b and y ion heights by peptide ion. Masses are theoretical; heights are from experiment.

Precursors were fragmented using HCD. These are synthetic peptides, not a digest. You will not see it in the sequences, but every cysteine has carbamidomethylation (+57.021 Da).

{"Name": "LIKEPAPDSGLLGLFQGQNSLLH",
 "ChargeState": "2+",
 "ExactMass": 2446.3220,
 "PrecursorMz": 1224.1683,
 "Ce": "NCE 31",
 "ions": [[156.077, 629, "y1"], [227.175, 94, "b2"], [269.161, 307, "y2"], [355.270, 144, "b3"], [382.245, 66, "y3"], [469.277, 92, "y4"], [484.313, 1000, "b4"], [581.366, 44, "b5"], [583.320, 166, "y5"], [652.403, 203, "b6"], [711.378, 38, "y6"], [768.400, 255, "y7"], [792.431, 10, "y15^2"], [864.483, 90, "b8"], [896.458, 95, "y8"], [898.471, 168, "y17^2"], [933.012, 7, "b18^2"], [933.989, 24, "y18^2"], [951.515, 32, "b9"], [982.515, 221, "y19^2"], [1008.536, 62, "b10"], [1033.549, 32, "b20^2"], [1043.527, 268, "y9"], [1047.037, 33, "y20^2"], [1090.092, 20, "b21^2"], [1111.084, 181, "y21^2"], [1121.620, 64, "b11"], [1146.634, 24, "b22^2"], [1156.611, 78, "y10"], [1167.626, 18, "y22^2"], [1213.632, 337, "y11"], [1234.704, 89, "b12"], [1291.726, 29, "b13"], [1326.716, 161, "y12"], [1404.810, 65, "b14"], [1439.801, 26, "y13"], [1496.822, 60, "y14"], [1551.878, 36, "b15"], [1583.854, 121, "y15"], [1679.937, 29, "b16"], [1698.881, 19, "y16"], [1736.958, 9, "b17"], [1795.934, 224, "y17"], [1865.017, 10, "b18"], [1866.971, 27, "y18"], [1964.024, 234, "y19"], [1979.060, 12, "b19"]]}

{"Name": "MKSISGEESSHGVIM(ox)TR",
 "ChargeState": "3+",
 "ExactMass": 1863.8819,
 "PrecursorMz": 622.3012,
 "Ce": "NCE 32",
 "ions": [[175.119, 45, "y1"], [260.143, 203, "b2"], [276.167, 34, "y2"], [347.175, 85, "b3"], [415.221, 72, "y7^2"], [423.202, 34, "y3"], [502.253, 49, "y9^2"], [536.286, 84, "y4"], [547.291, 35, "b5"], [566.774, 53, "y10^2"], [587.264, 36, "b11^2"], [631.296, 33, "y11^2"], [659.806, 172, "y12^2"], [692.376, 205, "y6"], [703.322, 462, "y13^2"], [759.865, 197, "y14^2"], [795.369, 69, "b15^2"], [803.380, 1000, "y15^2"], [829.435, 88, "y7"], [867.428, 111, "y16^2"], [1003.499, 65, "y9"]]}

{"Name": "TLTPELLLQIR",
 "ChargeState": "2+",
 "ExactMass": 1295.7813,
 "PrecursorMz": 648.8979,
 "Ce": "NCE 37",
 "ions": [[175.119, 443, "y1"], [215.139, 827, "b2"], [288.203, 108, "y2"], [416.262, 147, "y3"], [491.308, 224, "y8^2"], [529.346, 316, "y4"], [642.430, 440, "y5"], [755.514, 555, "y6"], [884.556, 320, "y7"], [981.609, 1000, "y8"], [1082.657, 184, "y9"]]}